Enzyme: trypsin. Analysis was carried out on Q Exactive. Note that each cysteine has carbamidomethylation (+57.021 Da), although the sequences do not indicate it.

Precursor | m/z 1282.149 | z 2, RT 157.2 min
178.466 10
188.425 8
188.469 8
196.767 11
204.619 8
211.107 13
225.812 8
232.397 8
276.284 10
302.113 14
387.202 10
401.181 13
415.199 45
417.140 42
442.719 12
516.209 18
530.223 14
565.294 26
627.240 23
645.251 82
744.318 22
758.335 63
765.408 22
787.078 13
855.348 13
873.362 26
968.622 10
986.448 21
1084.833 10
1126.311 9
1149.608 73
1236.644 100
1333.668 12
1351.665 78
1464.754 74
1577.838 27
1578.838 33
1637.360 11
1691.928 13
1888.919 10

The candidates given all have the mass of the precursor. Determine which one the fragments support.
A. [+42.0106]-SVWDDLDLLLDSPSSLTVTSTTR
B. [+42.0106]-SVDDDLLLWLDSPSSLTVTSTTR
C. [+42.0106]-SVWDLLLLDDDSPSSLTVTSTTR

A

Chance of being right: 99%
Identified fragments: 565.294 = y_5, 765.408 = y_7, 1149.608 = y_11, 1236.644 = y_12, 1351.665 = y_13, 1464.754 = y_14, 1577.838 = y_15, 415.199 = b_3, 530.223 = b_4, 645.251 = b_5, 758.335 = b_6, 873.362 = b_7, 986.448 = b_8, 1333.668 = y_13-18, 211.107 = b_2-18, 627.240 = b_5-18, 855.348 = b_7-18, 387.202 = a_3, 302.113 = int. WD, 401.181 = int. VWD, 417.140 = int. WDD, 516.209 = int. VWDD, 1578.838 = y_15 isotope